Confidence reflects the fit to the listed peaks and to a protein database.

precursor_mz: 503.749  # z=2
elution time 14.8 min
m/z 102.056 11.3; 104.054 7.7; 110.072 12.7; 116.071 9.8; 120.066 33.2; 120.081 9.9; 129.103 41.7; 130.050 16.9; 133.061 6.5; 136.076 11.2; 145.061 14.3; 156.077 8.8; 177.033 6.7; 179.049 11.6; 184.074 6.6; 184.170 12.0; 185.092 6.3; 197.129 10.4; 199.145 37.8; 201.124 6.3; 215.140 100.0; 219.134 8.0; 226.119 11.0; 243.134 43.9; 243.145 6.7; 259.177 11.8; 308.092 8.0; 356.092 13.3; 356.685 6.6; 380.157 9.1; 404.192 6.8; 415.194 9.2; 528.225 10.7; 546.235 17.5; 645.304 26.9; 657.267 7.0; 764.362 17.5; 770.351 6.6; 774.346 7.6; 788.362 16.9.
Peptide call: LEGDNKMVT
How sure: probable
Modified residues: none | Elemental formula: C41H71N11O16S | Calculated monoisotopic mass: 1005.4801 Da | Share of listed intensity explained: 43% | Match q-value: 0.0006 | Source protein: Fatty acid-binding protein, liver (Fabp1, P12710) | Residues: 85-93 | Organism: Mus musculus | Observed mass: 1005.483 Da
Peak labels:
m/z 102.056 11.3 "y1-H2O"; 104.054 7.7 "M immonium"; 110.072 12.7 "?"; 116.071 9.8 "?"; 120.066 33.2 "y1"; 120.081 9.9 "?"; 129.103 41.7 "?"; 130.050 16.9 "?"; 133.061 6.5 "?"; 136.076 11.2 "?"; 145.061 14.3 "?"; 156.077 8.8 "?"; 177.033 6.7 "?"; 179.049 11.6 "?"; 184.074 6.6 "?"; 184.170 12.0 "?"; 185.092 6.3 "?"; 197.129 10.4 "?"; 199.145 37.8 "?"; 201.124 6.3 "y2-H2O"; 215.140 100.0 "a2"; 219.134 8.0 "y2"; 226.119 11.0 "?"; 243.134 43.9 "b2"; 243.145 6.7 "int NK"; 259.177 11.8 "?"; 308.092 8.0 "?"; 356.092 13.3 "?"; 356.685 6.6 "?"; 380.157 9.1 "?"; 404.192 6.8 "?"; 415.194 9.2 "int GDNK"; 528.225 10.7 "?"; 546.235 17.5 "?"; 645.304 26.9 "?"; 657.267 7.0 "?"; 764.362 17.5 "y7"; 770.351 6.6 "b7-H2O"; 774.346 7.6 "?"; 788.362 16.9 "b7".

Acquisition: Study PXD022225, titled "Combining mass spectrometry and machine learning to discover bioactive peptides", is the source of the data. Organism: Mus musculus. The workflow contained no protease digestion step. Fragmentation technique: HCD.